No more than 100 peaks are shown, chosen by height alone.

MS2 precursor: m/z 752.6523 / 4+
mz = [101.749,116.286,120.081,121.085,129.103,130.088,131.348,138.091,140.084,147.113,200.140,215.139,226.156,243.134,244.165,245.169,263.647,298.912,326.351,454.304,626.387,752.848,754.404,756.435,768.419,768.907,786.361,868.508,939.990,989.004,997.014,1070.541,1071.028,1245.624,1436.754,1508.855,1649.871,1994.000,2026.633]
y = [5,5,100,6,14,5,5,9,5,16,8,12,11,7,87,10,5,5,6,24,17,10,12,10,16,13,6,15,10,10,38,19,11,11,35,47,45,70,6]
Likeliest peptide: LRNIRPVSEQENVNIDDFLETAPIPK
P(correct): 90%
PTMs: none | Theoretical neutral mass: 3006.5774 Da | Precursor error: +0.9 ppm | Share of listed intensity explained: 67% | Backbone bonds with an ion: 10 of 25 | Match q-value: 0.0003 | Protein: 3'-5' exoribonuclease YhaM (yhaM, O07521) | Location: 84-109 | Observed mass: 3006.580 Da
Fragment annotation: Imm-F 120.081, Imm-F 13C 121.085, y1-H2O 129.103, y1-NH3 130.088, y1 147.113, int(LE-CO) 215.139, y2-H2O 226.156, int(LE) 243.134, y2 244.165, y2 13C 245.169, y4 454.304, y6 626.387, b13^2 768.419, y8 868.508, b17^2 997.014, b18^2 1070.541, y19-H2O^2 1071.028, y11 1245.624, b12 1436.754, b14 1649.871

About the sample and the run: Sample organism: Bacillus subtilis subsp. subtilis str. 168. Sample conditions: strain: 168. The peptides result from digestion with trypsin. Instrument used: Q Exactive.